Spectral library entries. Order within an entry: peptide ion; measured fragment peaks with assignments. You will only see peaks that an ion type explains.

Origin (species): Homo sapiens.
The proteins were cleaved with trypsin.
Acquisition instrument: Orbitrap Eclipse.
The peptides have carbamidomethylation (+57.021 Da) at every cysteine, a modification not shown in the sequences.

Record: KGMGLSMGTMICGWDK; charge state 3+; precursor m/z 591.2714
<pre>
<mz>159.0917</mz><i>3</i> <Imm-W>
<mz>201.1234</mz><i>23</i> <int. LS>
<mz>205.1005</mz><i>2</i> <int. TM-CO>
<mz>217.1369</mz><i>5</i> <int. MI-CO>
<mz>218.0594</mz><i>2</i> <int. CG>
<mz>233.0955</mz><i>2</i> <int. TM>
<mz>245.1319</mz><i>2</i> <int. MI>
<mz>262.1398</mz><i>11</i> <y2>
<mz>274.1220</mz><i>2</i> <int. IC>
<mz>331.1436</mz><i>2</i> <int. ICG>
<mz>333.1393</mz><i>10</i> <y5++>
<mz>374.1859</mz><i>2</i> <b4>
<mz>381.6858</mz><i>2</i> <b8++>
<mz>389.6815</mz><i>13</i> <y6++>
<mz>404.1389</mz><i>4</i> <int. CGW>
<mz>423.2043</mz><i>4</i> <b9-H2O++>
<mz>432.2096</mz><i>6</i> <b9++>
<mz>448.2196</mz><i>5</i> <y3>
<mz>455.2018</mz><i>8</i> <y7++>
<mz>487.2701</mz><i>8</i> <b5>
<mz>488.7245</mz><i>10</i> <b10-H2O++>
<mz>497.7299</mz><i>4</i> <b10++>
<mz>505.2409</mz><i>30</i> <y4>
<mz>505.7257</mz><i>3</i> <y8++>
<mz>519.1660</mz><i>7</i> <int. CGWD>
<mz>525.2310</mz><i>5</i> <y9-H2O++>
<mz>534.2366</mz><i>2</i> <y9++>
<mz>545.2668</mz><i>3</i> <b11-H2O++>
<mz>554.2719</mz><i>3</i> <b11++>
<mz>556.2914</mz><i>7</i> <b6-H2O>
<mz>574.3021</mz><i>20</i> <b6>
<mz>585.2683</mz><i>64</i> <parent-H2O+++>
<mz>625.2822</mz><i>2</i> <b12-H2O++>
<mz>634.2669</mz><i>1</i> <y11-H2O++>
<mz>647.2612</mz><i>2</i> <y5-H2O>
<mz>648.2455</mz><i>4</i> <y5-NH3>
<mz>665.2715</mz><i>100</i> <y5>
<mz>687.3331</mz><i>2</i> <b7-H2O>
<mz>705.3427</mz><i>12</i> <b7>
<mz>744.3544</mz><i>1</i> <b8-H2O>
<mz>762.3641</mz><i>20</i> <b8>
<mz>778.3558</mz><i>76</i> <y6>
<mz>813.3517</mz><i>2</i> <b15++>
<mz>835.4171</mz><i>1</i> <a9>
<mz>845.4012</mz><i>21</i> <b9-H2O>
<mz>863.4119</mz><i>42</i> <b9>
<mz>909.3963</mz><i>29</i> <y7>
<mz>976.4418</mz><i>14</i> <b10-H2O>
<mz>994.4521</mz><i>44</i> <b10>
<mz>1010.4438</mz><i>6</i> <y8>
<mz>1049.4548</mz><i>7</i> <y9-H2O>
<mz>1067.4651</mz><i>13</i> <y9>
<mz>1089.5265</mz><i>4</i> <b11-H2O>
<mz>1107.5364</mz><i>9</i> <b11>
<mz>1180.4949</mz><i>1</i> <y10-H2O>
<mz>1267.5299</mz><i>1</i> <y11-H2O>
</pre>
How sure: almost certain